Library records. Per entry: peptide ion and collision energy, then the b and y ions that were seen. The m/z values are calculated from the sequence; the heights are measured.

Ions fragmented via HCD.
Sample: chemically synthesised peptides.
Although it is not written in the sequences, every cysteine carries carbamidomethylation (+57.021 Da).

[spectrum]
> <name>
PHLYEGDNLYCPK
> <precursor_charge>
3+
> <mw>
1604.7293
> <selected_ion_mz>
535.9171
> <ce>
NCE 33
   peak_mz   Relative Annotation
--------------------------------
   147.113         29         y1
   235.119         74         b2
   244.166        100         y2
   256.137          2      b4^2+
   284.133          3      y4^2+
   320.658          4      b5^2+
   340.675          3      y5^2+
   348.203         26         b3
   349.169          2      b6^2+
   404.196         58         y3
   406.682          7      b7^2+
   463.704          3      b8^2+
   511.266         21         b4
   520.246          3      b9^2+
   567.260        100         y4
   640.309         17         b5
   680.344         20         y5
   697.330          9         b6
   794.387          9         y6
   812.357         17         b7
   926.400         32         b8
   966.435          2         y8
  1039.484          3         b9

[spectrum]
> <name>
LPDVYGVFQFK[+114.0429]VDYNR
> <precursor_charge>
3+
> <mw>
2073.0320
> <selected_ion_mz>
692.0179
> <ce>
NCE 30
   peak_mz   Relative Annotation
--------------------------------
   175.119          9         y1
   211.144         10         b2
   289.162         10         y2
   326.171         16         b3
   425.239         13         b4
   452.225         31         y3
   454.733         19      y6^2+
   528.267         32      y7^2+
   567.252         69         y4
   588.303          5         b5
   592.296          5      y8^2+
   645.324          6         b6
   665.831         23      y9^2+
   666.321        100         y5
   715.365          7     y10^2+
   743.875         20     y11^2+
   744.393         40         b7
   825.407         27     y12^2+
   874.941         12     y13^2+
   891.461         15         b8
   908.458         47         y6
   932.455         12     y14^2+
   980.981         22     y15^2+
  1019.520         14         b9
  1055.527         49         y7
  1166.588         12        b10
  1183.585         18         y8
  1330.654         14         y9
  1486.744          6        y11

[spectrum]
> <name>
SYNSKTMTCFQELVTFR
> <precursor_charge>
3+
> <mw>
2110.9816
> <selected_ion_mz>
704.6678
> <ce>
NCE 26
   peak_mz   Relative Annotation
--------------------------------
   175.119          8         y1
   251.103         32         b2
   322.187         15         y2
   365.146          7         b3
   423.235         64         y3
   446.748          8      y7^2+
   452.178          5         b4
   457.208          2      b8^2+
   520.282          7      y8^2+
   522.303         90         y4
   537.223         12      b9^2+
   580.273          8         b5
   600.298          8      y9^2+
   610.757          7     b10^2+
   635.388         86         y5
   650.821          3     y10^2+
   674.787         17     b11^2+
   681.320          7         b6
   739.308         36     b12^2+
   764.430        100         y6
   795.850          7     b13^2+
   812.361         12         b7
   830.913          7     y13^2+
   874.429         17     y14^2+
   892.489         59         y7
   895.908          2     b15^2+
   913.408         15         b8
   931.450         68     y15^2+
  1039.557         25         y8
  1073.439         25         b9
  1199.588          5         y9
  1220.507         12        b10
  1348.566          3        b11